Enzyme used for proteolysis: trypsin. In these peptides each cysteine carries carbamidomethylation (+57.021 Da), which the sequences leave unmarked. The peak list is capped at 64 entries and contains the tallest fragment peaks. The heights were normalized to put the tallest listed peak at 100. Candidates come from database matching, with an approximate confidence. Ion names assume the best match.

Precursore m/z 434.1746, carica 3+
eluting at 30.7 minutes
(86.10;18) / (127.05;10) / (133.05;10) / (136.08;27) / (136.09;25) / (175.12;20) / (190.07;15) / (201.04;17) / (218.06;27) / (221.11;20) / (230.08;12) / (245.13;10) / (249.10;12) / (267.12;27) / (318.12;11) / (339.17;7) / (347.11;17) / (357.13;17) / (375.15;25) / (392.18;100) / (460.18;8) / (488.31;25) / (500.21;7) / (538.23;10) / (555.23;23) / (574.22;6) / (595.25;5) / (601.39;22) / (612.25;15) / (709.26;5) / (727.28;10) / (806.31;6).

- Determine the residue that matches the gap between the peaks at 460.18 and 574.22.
  Here the gap is 114.04, a match for asparagine (N) with its residue mass of 114.04.

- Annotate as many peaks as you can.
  {"175.12": "y1 +R", "392.18": "y3 +GC", "555.23": "y4 +Y", "612.25": "y5 +G", "727.28": "y6 +D", "218.06": "b2 +GC", "460.18": "b4 +EL", "574.22": "b5 +N", "318.12": "y2-NH3", "375.15": "y3-NH3", "709.26": "y6-H2O", "190.07": "a2", "136.08": "Imm-Y"}

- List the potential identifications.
  * GCELNDGYGCR, probability 0.99

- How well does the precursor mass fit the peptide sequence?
  Theory gives m/z 434.1730; the error is then +3.6 ppm.

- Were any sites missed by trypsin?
  None.